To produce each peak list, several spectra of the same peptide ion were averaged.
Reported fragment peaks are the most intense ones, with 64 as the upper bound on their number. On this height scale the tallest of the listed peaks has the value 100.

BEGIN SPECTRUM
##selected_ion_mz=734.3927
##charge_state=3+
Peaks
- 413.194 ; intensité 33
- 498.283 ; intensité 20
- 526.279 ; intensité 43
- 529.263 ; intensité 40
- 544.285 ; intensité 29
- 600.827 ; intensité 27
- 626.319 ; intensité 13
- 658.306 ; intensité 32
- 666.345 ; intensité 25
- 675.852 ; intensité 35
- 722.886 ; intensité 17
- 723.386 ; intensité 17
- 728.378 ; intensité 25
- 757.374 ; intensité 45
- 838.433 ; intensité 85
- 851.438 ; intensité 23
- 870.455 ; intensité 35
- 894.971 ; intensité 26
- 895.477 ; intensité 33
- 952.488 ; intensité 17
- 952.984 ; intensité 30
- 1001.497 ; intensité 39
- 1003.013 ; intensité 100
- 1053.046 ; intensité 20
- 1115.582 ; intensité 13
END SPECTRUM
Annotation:
y17(2+)	1003.01
y14(2+)	838.43
y6	757.37
b5	526.28
y4	529.26
y8	1001.50
y7	870.46
y11(2+)	675.85
y15(2+) M+1	895.48
b4	413.19
y5	658.31
y16(2+) M+1	952.98
b10(2+)	544.29
b11(2+)	600.83
y15(2+)	894.97
b12(2+)	666.35
p-H2O(3+)	728.38
b8	851.44
a5	498.28
b13(2+) M+1	723.39
b13(2+)	722.89
y16(2+)	952.49
y10(2+)	626.32
Best match: PVTDLPLDVHLMIVEPEQR [0.99]
Share of listed intensity explained: 96%
Residues whose order the peaks leave open: P1-V2, P6-D8, P16-R19

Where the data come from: Biological source: Zea mays. Note that fragmentation was by CID.